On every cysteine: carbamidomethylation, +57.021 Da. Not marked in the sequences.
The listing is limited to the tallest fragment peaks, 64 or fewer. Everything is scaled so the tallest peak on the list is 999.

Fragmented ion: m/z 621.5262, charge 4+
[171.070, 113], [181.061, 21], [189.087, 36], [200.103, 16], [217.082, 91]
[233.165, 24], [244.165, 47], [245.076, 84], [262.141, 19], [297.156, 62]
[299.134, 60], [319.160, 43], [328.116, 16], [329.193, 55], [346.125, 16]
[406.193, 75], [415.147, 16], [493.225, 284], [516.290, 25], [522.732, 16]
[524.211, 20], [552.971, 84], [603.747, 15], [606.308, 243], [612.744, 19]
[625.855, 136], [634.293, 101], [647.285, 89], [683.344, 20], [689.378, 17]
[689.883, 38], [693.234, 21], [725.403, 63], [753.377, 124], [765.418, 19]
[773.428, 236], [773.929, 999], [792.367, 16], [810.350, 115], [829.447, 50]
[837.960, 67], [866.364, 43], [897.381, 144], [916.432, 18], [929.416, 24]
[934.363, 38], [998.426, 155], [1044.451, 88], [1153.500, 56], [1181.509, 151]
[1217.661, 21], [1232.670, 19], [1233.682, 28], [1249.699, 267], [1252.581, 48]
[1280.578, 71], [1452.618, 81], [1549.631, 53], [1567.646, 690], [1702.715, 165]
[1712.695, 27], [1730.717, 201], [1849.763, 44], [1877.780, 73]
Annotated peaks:
262.141 y2
319.160 y3
406.193 y4
493.225 y5
606.308 y6
753.377 y7
916.432 y8
634.293 b6
792.367 b8
929.416 b9
1044.451 b10
522.732 b10^2
1181.509 b11
1280.578 b12
1452.618 b14
1567.646 b15
1730.717 b16
1877.780 b17
866.364 y16-NH3^2
1549.631 b15-H2O
1712.695 b16-H2O
1252.581 a12
1702.715 a16
189.087 int DT-CO
217.082 int DT
Leading candidate: FRTGGDTGHDHVGDDYFLSSGDK
Estimated confidence: confident, 99%
Mods: none
Chemical formula: C106H151N31O39
Calculated monoisotopic mass: 2482.0785 Da
Mass error: -1.1 ppm
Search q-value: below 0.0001
From protein: Phytanoyl-CoA dioxygenase (SMACR_04372, A0A8S8ZDE0)
Residues: 59-81
Species: Sordaria macrospora
Neutral mass: 2482.076 Da

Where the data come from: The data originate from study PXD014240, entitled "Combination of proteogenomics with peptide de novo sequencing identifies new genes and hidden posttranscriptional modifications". The sample was sourced from Sordaria macrospora. Conditions of this sample: strain: R19027 (wild type); genotype: wild type; genome: PRJNA391581; material: mycelium; time: 7 days; medium: BMM liquid medium; method: trypsin digestion, pH 8. Protease: trypsin.